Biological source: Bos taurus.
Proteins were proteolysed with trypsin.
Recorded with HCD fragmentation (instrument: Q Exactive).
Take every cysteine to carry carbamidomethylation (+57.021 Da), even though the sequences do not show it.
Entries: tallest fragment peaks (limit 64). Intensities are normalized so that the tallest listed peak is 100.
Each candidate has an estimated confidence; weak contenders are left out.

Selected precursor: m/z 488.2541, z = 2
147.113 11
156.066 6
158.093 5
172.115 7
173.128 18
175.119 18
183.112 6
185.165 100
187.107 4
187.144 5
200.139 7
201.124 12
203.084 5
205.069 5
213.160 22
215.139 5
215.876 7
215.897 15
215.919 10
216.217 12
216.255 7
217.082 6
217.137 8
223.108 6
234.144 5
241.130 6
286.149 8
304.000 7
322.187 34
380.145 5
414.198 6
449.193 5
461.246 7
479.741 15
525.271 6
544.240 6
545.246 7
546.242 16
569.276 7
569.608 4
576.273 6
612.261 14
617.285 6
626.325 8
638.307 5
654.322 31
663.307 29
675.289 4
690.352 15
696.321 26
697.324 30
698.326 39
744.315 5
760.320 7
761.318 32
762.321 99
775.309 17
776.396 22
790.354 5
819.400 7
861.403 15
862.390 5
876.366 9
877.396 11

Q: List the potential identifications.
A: REPAAEFR (prob. 99%)

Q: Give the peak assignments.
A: 322.187: y2, 654.322: b6, 175.119: y1, 479.741: precursor-NH3 2+, 690.352: y6, 626.325: a6, 286.149: b2, 819.400: y7, 576.273: y5-NH3, 158.093: y1-NH3